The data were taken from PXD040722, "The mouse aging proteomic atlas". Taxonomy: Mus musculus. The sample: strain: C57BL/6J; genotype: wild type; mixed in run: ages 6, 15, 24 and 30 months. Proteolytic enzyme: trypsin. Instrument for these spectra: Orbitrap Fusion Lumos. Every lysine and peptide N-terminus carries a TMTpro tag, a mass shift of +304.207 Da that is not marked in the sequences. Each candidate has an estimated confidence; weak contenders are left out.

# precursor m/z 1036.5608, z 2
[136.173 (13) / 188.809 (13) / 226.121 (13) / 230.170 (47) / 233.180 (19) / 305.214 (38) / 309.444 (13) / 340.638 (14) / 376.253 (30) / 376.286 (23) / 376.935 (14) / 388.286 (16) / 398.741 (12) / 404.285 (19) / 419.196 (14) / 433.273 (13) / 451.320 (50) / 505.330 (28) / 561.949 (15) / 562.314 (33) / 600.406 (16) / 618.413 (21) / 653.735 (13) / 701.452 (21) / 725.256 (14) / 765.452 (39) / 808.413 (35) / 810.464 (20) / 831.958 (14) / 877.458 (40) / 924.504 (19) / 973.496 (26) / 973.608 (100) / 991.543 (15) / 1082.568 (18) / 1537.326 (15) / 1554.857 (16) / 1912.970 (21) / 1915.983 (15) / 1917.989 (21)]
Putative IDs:
* AGEISDLSANSGGSAK 0.99
PTMs: only the fixed ones
Formula: C74[13C]14H148N20[15N]4O32
Precursor error: +1.3 ppm
Intensity explained: 31%
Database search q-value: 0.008
Order taken from the database: I4-D6, S8-A9, S11-A15
Fragment matches:
m/z 451.32: y1
m/z 877.46: b6
m/z 305.21: intact tag
m/z 562.31: b3
m/z 376.25: b1
m/z 505.33: y2-NH3
m/z 810.46: y6
m/z 924.50: y7
m/z 1082.57: y9
m/z 433.27: b2